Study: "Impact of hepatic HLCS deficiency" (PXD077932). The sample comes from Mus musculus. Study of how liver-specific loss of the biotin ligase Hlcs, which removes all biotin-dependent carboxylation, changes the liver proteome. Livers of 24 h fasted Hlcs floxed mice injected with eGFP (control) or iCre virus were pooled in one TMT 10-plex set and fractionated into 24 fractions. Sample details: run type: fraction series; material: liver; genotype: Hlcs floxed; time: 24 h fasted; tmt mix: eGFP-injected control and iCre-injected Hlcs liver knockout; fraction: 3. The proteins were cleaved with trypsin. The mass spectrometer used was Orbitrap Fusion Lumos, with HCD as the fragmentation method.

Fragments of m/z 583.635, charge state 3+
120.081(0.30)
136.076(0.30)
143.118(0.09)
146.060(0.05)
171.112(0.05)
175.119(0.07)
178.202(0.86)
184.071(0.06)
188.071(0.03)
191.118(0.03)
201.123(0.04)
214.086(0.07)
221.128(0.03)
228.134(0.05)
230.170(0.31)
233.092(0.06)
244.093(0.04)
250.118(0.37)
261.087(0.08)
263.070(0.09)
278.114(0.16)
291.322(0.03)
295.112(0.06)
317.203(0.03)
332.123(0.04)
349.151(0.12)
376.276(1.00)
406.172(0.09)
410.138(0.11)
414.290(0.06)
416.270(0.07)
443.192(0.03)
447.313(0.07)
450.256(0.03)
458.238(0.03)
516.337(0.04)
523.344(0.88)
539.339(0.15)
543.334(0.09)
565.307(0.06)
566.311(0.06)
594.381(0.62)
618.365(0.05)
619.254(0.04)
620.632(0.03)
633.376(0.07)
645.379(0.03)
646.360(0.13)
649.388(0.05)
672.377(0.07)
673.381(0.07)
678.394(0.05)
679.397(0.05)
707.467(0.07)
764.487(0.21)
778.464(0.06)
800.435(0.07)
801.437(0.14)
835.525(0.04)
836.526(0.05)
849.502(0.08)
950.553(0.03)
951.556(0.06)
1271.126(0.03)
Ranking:
- NYAGVFM[+15.9949]DAGLAFK[+229.1629] (0.99)
Mods: oxidation on M7 and a TMT 6/10/11-plex tag on K14
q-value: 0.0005
Residues whose order the peaks leave open: N1-Y2, V5-M7
Fragment matches: y1 at 376.276 | y2 at 523.344 | y3 at 594.381 | y4 at 707.467 | y5 at 764.487 | y6 at 835.525 | y7 at 950.553 | b2 at 278.114 | b3 at 349.151 | b4 at 406.172 | b2-NH3 at 261.087 | b3-NH3 at 332.123 | a2 at 250.118 | int(GL-CO) at 143.118 | int(GL) at 171.112 | int(AGV) at 228.134 | int(DAG) at 244.093 | int(M[+15.9949]D) at 263.070 | int(FM[+15.9949]) at 295.112 | int(FM[+15.9949]D) at 410.138 | F immonium at 120.081 | Y immonium at 136.076 | intact tag at 230.170